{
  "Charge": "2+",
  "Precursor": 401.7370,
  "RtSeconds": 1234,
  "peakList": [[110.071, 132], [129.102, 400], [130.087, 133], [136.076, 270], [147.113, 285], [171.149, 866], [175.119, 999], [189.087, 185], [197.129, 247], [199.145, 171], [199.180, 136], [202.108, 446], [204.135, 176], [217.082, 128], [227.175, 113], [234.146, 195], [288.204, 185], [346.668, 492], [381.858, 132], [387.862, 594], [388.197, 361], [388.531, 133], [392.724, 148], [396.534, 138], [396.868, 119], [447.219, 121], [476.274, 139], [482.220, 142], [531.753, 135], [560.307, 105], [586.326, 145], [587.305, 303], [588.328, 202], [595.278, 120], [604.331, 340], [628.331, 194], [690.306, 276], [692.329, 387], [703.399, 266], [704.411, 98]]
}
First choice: VVQLESK
ID confidence: 98%
Not ruled out: -
Modified residues: none
Molecular formula: C35H63N9O12
Calculated mass: 801.4596 Da
Error: -0.2 ppm
Intensity explained: 32%
Backbone bonds with an ion: 5 of 6
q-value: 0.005
Source protein: Envoplakin (EVPL, Q92817)
Protein's organism: Homo sapiens
Neutral mass: 801.459 Da
Stretches of unproven order: L4-E5
Peak assignments:
y1-H2O: 129.102
y1-NH3: 130.087
y1: 147.113
a2: 171.149
b2: 199.145
y2: 234.146
y4: 476.274
y5-H2O: 586.326
y5-NH3: 587.305
y5: 604.331
y6: 703.399

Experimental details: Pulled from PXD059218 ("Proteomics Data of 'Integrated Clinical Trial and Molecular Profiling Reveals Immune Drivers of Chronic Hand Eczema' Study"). Biological source: Homo sapiens. Sample details: material: skin. Enzyme: trypsin. Instrument: Orbitrap Exploris 480, HCD.